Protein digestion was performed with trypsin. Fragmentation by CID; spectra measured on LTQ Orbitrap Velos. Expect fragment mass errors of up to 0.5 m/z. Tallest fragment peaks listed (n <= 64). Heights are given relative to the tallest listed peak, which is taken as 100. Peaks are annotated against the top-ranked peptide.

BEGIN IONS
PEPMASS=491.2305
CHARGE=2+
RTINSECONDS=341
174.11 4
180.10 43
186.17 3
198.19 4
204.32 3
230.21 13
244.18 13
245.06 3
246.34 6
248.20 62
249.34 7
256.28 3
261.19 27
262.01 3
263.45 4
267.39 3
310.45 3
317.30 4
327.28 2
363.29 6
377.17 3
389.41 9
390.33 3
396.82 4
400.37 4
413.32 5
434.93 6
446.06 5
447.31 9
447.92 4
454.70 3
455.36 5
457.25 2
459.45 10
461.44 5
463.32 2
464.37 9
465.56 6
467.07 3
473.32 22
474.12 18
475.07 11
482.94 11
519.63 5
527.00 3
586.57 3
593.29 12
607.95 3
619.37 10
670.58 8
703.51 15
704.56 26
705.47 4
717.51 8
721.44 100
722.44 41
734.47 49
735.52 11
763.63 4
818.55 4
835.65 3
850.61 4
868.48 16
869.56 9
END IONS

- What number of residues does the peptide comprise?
  8 residues in total.

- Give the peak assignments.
  y2-18 230.21, b2-17 244.18, y2 248.20, b2 261.19, y3 363.29, b3 389.41, b3 isotope 390.33, y4-17 447.31, y4 464.37, y5 593.29, b5 619.37, y6-18 703.51, y6 721.44, y6 isotope 722.44, b6 734.47, b6 isotope 735.52, y7 868.48, y7 isotope 869.56

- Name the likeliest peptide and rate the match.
    IM[+15.9949]QETDTK (high)